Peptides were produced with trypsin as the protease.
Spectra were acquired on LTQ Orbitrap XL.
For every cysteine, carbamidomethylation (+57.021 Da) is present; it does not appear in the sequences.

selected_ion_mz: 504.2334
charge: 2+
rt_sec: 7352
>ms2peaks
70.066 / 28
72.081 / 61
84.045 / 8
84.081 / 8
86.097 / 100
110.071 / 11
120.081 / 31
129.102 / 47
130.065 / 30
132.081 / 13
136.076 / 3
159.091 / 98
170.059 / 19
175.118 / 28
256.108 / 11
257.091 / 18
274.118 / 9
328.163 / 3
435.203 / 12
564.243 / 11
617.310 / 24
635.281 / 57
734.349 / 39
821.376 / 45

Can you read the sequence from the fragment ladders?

A precursor at m/z 504.2334 with charge 2+ means a neutral mass of 1006.452 Da.

y ions: C-terminus first, starting mass water plus a proton (19.018):
y1 175.118: +156.100 = R
y3 435.203: +260.085 = a gap consistent with E + M
y4 564.243: +129.040 = E
y5 635.281: +71.038 = A
y6 734.349: +99.068 = V
y7 821.376: +87.027 = S
Gap from the last y ion to MH+: 186.08 = W

Sequence with mass gaps: WSVAE[260.085 Da]R.

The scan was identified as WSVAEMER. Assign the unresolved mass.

260.085 Da is ME, whose residues add up to 260.083.
Total: 1006.454 Da calculated, 1006.452 Da from the precursor.

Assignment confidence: almost certain, 99%
Annotation:
m/z 72.08: imm. V
m/z 84.05: imm. E-18
m/z 159.09: imm. W
m/z 175.12: y(1)
m/z 256.11: b(2)-18
m/z 274.12: b(2)
m/z 435.20: y(3)
m/z 564.24: y(4)
m/z 635.28: y(5)
m/z 734.35: y(6)
m/z 821.38: y(7)